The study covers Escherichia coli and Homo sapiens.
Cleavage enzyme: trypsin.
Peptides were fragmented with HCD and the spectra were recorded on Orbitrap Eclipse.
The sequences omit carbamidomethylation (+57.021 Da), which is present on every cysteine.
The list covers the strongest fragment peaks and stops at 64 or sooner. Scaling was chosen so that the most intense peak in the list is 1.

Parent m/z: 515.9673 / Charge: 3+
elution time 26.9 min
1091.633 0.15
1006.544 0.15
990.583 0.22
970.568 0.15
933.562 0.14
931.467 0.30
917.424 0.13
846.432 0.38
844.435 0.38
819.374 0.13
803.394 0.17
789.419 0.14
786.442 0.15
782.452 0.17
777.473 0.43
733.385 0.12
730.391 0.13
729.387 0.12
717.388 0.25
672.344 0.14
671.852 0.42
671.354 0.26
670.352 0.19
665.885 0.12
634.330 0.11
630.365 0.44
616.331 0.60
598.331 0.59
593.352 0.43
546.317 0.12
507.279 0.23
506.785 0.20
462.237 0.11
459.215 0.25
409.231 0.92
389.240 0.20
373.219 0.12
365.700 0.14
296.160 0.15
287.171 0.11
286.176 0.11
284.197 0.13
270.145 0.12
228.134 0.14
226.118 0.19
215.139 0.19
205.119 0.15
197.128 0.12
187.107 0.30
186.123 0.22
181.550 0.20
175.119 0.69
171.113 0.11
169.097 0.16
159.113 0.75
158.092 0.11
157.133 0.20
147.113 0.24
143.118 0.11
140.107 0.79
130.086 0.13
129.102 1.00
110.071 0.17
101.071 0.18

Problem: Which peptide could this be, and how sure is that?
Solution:
1) KSAPATGGVK[Propionyl]K[Propionyl]PHR (confidence 0.90)

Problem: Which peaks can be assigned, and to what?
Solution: imm H at 110.071; y1-NH3 at 158.092; y1 at 175.119; y3^2 at 205.119; b5^2 at 228.134; b3-NH3 at 270.145; b3 at 287.171; y5^2 at 389.240; y3 at 409.231; y9^2 at 546.317; y4 at 593.352; y11^2 at 630.365; y12^2 at 665.885; b8 at 670.352; y5 at 777.473; y7 at 933.562; y8 at 990.583; y9 at 1091.633

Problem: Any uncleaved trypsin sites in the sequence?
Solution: Yes; the enzyme missed 1, after K1.

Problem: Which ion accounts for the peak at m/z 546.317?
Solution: Assignment for m/z 546.317: y9^2, i.e. the last 9 residues (TGGVKKPHR), charge 2+.

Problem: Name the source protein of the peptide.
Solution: Histone H3.1 (H3C1, P68431, Homo sapiens), residues 28 to 41; it is shared, with other genes numbering 3.

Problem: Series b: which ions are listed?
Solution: b3, b5 and b8.